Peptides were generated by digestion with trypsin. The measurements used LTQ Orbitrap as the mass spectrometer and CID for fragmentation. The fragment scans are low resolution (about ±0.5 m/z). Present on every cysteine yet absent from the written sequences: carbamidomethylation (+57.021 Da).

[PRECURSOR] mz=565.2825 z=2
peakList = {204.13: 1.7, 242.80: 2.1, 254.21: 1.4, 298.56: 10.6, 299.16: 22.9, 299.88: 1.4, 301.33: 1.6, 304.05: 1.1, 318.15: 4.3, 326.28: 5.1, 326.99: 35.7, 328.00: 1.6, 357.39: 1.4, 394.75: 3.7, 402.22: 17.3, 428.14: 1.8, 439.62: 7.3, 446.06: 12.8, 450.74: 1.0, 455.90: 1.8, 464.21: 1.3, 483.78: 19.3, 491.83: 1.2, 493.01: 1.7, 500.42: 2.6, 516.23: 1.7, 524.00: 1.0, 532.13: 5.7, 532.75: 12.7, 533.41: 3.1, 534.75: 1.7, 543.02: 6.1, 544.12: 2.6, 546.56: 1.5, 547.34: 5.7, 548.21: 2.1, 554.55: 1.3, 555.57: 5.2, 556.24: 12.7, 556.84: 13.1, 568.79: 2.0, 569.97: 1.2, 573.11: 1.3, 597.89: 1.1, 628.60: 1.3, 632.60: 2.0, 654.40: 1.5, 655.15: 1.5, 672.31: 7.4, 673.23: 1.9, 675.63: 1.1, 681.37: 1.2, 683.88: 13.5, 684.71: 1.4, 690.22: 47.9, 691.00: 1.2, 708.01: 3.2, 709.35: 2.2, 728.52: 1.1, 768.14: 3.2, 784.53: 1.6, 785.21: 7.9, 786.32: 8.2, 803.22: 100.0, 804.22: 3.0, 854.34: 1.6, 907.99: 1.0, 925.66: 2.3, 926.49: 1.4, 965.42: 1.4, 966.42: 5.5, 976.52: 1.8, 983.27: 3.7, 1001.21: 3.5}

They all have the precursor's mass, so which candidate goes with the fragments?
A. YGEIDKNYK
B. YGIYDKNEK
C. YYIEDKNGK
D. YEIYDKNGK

Choice C (YYIEDKNGK).

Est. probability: 0.99
Fragment assignments:
318.15: y3
446.06: y4
690.22: y6
803.22: y7
402.22: y7²⁺
483.78: y8²⁺
326.99: b2
683.88: b5
983.27: b8
543.02: y5-H2O
672.31: y6-H2O
785.21: y7-H2O
786.32: y7-NH3
299.16: a2
556.24: parent-H2O²⁺
673.23: y6-H2O 13C
684.71: b5 13C
804.22: y7 13C